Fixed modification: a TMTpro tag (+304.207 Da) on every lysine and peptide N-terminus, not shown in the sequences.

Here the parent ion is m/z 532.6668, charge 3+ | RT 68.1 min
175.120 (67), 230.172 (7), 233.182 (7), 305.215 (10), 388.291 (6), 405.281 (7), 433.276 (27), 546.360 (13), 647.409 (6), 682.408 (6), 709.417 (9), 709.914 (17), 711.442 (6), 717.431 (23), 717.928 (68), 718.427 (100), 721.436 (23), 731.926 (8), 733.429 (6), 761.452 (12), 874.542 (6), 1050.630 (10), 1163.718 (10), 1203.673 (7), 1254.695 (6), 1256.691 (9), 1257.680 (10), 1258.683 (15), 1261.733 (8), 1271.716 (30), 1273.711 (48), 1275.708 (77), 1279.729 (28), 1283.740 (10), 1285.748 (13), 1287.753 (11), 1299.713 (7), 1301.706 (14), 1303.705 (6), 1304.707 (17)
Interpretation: QLTNLKDR
Confidence: almost certain, 99%
PTMs: only the fixed ones
Molecular formula: C57[13C]14H124N16[15N]4O20
Theoretical neutral mass: 1594.9652 Da
Backbone bonds with an ion: 6 of 7
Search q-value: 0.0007
Species: Mus musculus
Precursor neutral mass: 1594.979 Da
Stretches of unproven order: K6-D7
Peaks accounted for: 175.120: y1 | 1050.630: y6 | 1163.718: y7 | 433.276: b1 | 546.360: b2 | 647.409: b3 | 761.452: b4 | 874.542: b5 | 711.442: b7++ | 405.281: a1 | 305.215: whole tag

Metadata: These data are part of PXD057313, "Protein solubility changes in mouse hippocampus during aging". Sample source (organism): Mus musculus. Conditions of this sample: run type: fraction series; material: hippocampus; fraction: 8. Digested with trypsin. Measured on Orbitrap Exploris 480 (HCD).